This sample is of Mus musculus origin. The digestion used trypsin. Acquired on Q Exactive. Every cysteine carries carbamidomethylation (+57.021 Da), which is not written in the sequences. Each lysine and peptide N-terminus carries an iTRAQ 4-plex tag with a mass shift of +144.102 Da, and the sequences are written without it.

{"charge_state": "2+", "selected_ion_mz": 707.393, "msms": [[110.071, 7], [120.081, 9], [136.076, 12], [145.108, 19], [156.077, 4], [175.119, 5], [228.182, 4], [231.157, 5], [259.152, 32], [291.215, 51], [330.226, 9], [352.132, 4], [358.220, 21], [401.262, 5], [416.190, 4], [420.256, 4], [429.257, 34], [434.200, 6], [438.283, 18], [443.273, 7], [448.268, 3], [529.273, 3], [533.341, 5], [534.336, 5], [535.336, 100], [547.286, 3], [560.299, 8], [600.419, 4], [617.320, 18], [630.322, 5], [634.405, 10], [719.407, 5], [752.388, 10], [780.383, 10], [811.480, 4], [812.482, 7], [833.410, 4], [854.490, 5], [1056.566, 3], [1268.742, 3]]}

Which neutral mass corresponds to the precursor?
Result 1412.771 Da; calc: (m/z − 1.00728) × 2.

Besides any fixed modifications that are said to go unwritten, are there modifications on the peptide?
No, none to report.

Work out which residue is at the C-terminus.
Lysine, K.

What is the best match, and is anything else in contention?
* NVAMGYVPFK - 99%

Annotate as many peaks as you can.
- 120.081: imm. F
- 136.076: imm. Y
- 145.108: cleaved tag
- 231.157: a1
- 259.152: b1
- 291.215: y1
- 330.226: a2
- 352.132: internal MGY
- 358.220: b2
- 401.262: a3
- 429.257: b3
- 438.283: y2
- 535.336: y3
- 560.299: b4
- 617.320: b5
- 634.405: y4
- 752.388: a6
- 780.383: b6
- 854.490: y6
- 1056.566: y8

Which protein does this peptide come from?
Aminomethyltransferase, mitochondrial (Amt, Q8CFA2), residues 359 to 368.

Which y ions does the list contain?
y1, y2, y3, y4, y6 and y8.